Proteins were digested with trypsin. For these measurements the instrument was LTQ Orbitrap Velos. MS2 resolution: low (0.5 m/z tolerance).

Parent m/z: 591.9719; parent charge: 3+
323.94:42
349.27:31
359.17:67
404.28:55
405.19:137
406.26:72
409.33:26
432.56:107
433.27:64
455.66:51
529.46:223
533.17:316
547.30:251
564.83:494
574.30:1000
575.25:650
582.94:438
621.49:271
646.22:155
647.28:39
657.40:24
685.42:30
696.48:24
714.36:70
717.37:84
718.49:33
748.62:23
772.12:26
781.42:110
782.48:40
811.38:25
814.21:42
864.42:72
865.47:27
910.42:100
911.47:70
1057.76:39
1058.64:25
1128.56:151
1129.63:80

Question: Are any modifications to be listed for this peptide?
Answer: Negative.

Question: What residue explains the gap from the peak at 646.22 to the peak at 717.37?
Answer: The gap amounts to 71.15; the matching residue is alanine (A) at residue mass 71.04.

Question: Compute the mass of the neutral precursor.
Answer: The calculation (m/z − 1.00728) × 3 returns 1772.894 Da.

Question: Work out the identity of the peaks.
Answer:
| m/z | ion |
|---|---|
| 359.17 | y(6)++ |
| 405.19 | y(3) |
| 432.56 | y(7)++ |
| 455.66 | b(9)++ |
| 529.46 | b(10)++ |
| 533.17 | y(4) |
| 564.83 | b(11)++ |
| 621.49 | b(12)++ |
| 646.22 | y(5) |
| 647.28 | y(5) M+1 |
| 685.42 | b(13)++ |
| 714.36 | b(7) |
| 717.37 | y(6) |
| 718.49 | y(6) M+1 |
| 781.42 | y(14)++ |
| 811.38 | b(8) |
| 864.42 | y(7) |
| 865.47 | y(7) M+1 |
| 910.42 | b(9) |
| 911.47 | b(9) M+1 |
| 1128.56 | b(11) |
| 1129.63 | b(11) M+1 |

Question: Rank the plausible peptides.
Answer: VLGSEDLPVFALQDDR
Match confidence: 99%
Next best: -

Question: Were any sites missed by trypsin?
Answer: No site was missed.

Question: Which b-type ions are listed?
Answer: b7, b8, b9, b10, b11, b12 and b13.

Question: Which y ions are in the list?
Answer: y3, y4, y5, y6, y7 and y14.